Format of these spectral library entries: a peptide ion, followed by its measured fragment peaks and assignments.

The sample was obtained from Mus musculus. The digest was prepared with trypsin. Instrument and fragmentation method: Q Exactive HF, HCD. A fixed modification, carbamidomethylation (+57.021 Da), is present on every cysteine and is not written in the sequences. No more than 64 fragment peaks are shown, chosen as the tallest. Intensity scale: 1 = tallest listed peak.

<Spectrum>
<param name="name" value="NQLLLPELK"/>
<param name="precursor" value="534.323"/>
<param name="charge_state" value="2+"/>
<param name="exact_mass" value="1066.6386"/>
<mz_array>486.290 243.108 120.080 132.076 129.102 260.196 226.081 147.112 340.185 227.102 175.118 599.375 356.191 130.086 712.454 136.076 209.055 159.090 825.546 742.455 199.179 453.265 130.065 183.148 197.127 158.092 227.175 262.149 222.287 322.140 169.132 339.163 161.091 184.070 226.117 211.143 244.164 173.128 280.127 468.283 207.112 230.112 274.119 434.243 336.204 187.142 297.189 293.157 294.144 294.179 237.134 233.163 185.165 201.122 166.061 199.106 251.148 183.111 181.060 226.153 284.100 157.133 277.117 304.966</mz_array>
<intensity_array>1.00 0.64 0.57 0.56 0.53 0.52 0.42 0.34 0.31 0.29 0.29 0.27 0.27 0.26 0.26 0.21 0.20 0.17 0.15 0.12 0.11 0.09 0.09 0.09 0.09 0.08 0.08 0.08 0.06 0.05 0.05 0.05 0.05 0.05 0.05 0.05 0.05 0.05 0.04 0.04 0.04 0.04 0.04 0.04 0.04 0.04 0.04 0.04 0.04 0.04 0.04 0.04 0.03 0.03 0.03 0.03 0.03 0.03 0.03 0.03 0.03 0.03 0.03 0.03</intensity_array>
<ion>"y4" "b2" "" "" "y1-H2O" "y2" "b2-NH3" "y1" "LPE internal" "PE internal" "" "y5" "b3" "y1-NH3" "y6" "" "" "" "y7" "" "LL-CO internal" "LLPE internal" "" "LP-CO internal" "" "" "LL internal" "" "" "" "" "b3-NH3" "" "" "" "LP internal" "" "" "" "y4-H2O" "" "" "" "" "" "" "" "" "" "" "" "" "" "" "" "PE-CO internal" "" "" "" "" "" "" "" ""</ion>
</Spectrum>
Match probability: 99%

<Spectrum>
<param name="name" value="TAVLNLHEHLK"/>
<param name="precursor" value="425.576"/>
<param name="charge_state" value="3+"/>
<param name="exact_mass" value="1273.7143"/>
<mz_array>145.096 129.102 175.118 185.164 130.086 147.112 173.091 120.081 143.117 663.353 890.481 251.149 397.254 228.133 502.287 136.075 213.159 526.294 603.316 744.377 260.196 776.443 200.139 171.112 460.250 504.254 1003.561 267.109 445.747 405.186 716.383 170.060 327.201 211.108 380.193 173.128 183.112 127.086 517.250 476.260 586.326 386.156 857.464 631.297 158.092 408.233 201.123 377.192 223.154 258.143 249.097 332.180 129.066 489.259 494.224 155.080 552.321 169.097 404.169 444.258 843.449 237.134 246.180 508.286</mz_array>
<intensity_array>1.00 0.52 0.41 0.36 0.36 0.36 0.33 0.30 0.26 0.22 0.20 0.16 0.15 0.15 0.15 0.14 0.13 0.12 0.12 0.12 0.11 0.11 0.11 0.10 0.10 0.09 0.09 0.09 0.09 0.08 0.08 0.08 0.08 0.07 0.07 0.07 0.07 0.06 0.06 0.06 0.06 0.06 0.06 0.06 0.06 0.05 0.05 0.05 0.05 0.05 0.05 0.05 0.05 0.05 0.04 0.04 0.03 0.03 0.03 0.03 0.03 0.03 0.03 0.03</intensity_array>
<ion>"a2" "y1-H2O" "" "VL-CO internal" "y1-NH3" "y1" "b2" "" "AV-CO internal" "y5" "y7" "LH internal" "y3" "LN internal" "y8++" "" "VL internal" "y4" "" "" "y2" "y6" "LN-CO internal" "AV internal" "" "" "y8" "HE internal" "y7++" "" "" "" "VLN internal" "" "LHE internal" "" "" "" "LHEH internal" "" "" "" "" "" "" "" "" "" "LH-CO internal" "" "HE-H2O internal" "y5++" "" "" "" "b2-H2O" "" "" "" "" "" "" "" "y4-H2O"</ion>
</Spectrum>
Match probability: 99%

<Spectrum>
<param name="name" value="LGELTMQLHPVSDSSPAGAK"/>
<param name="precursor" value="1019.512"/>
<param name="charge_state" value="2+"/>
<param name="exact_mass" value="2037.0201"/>
<mz_array>1015.501 443.259 1152.559 1023.524 300.154 617.323 275.170 1265.642 819.380 147.112 773.386 995.529 1134.548 129.102 886.467 1524.740 171.112 530.292 1595.761 1393.711 627.313 383.190 918.447 226.118 496.276 413.237 297.154 1625.799 645.325 868.452 218.148 1376.686 1421.702 514.231 1577.767 755.374 361.151 130.086 997.492 813.399 732.352 910.441 474.237 401.202 762.873 514.295 662.348 304.976 1006.479 869.416 1010.507 260.105 1219.648 346.208 251.150 979.506 187.071 215.139 870.441 660.299 978.504 724.380 385.242 269.159</mz_array>
<intensity_array>1.00 0.37 0.37 0.30 0.23 0.23 0.17 0.16 0.15 0.11 0.10 0.09 0.09 0.09 0.08 0.08 0.07 0.07 0.07 0.07 0.07 0.07 0.07 0.06 0.06 0.06 0.06 0.06 0.06 0.05 0.05 0.05 0.05 0.05 0.05 0.05 0.04 0.04 0.04 0.04 0.04 0.04 0.04 0.04 0.04 0.04 0.04 0.03 0.03 0.03 0.03 0.03 0.03 0.03 0.03 0.03 0.03 0.03 0.03 0.03 0.03 0.03 0.03 0.03</intensity_array>
<ion>"y11" "y5" "y12" "b9" "b3" "y7" "y3" "y13" "y9" "y1" "b7" "a9" "y12-H2O" "y1-H2O" "b8" "y15" "b2" "y6" "b15" "y14" "b6-H2O" "" "y10" "PAG internal" "b5-H2O" "b4" "PAGA internal" "y16" "b6" "b8-H2O" "y2" "y14-NH3" "b13" "" "b15-H2O" "b7-H2O" "TMQ internal" "y1-NH3" "y11-H2O" "y16++" "y8" "" "LTMQ internal" "GELT internal" "y15++" "" "" "" "" "" "precursor-H2O++" "MQ internal" "b11" "y4" "LH internal" "" "GE internal" "LT internal" "" "" "" "" "a4" ""</ion>
</Spectrum>
Match probability: 99%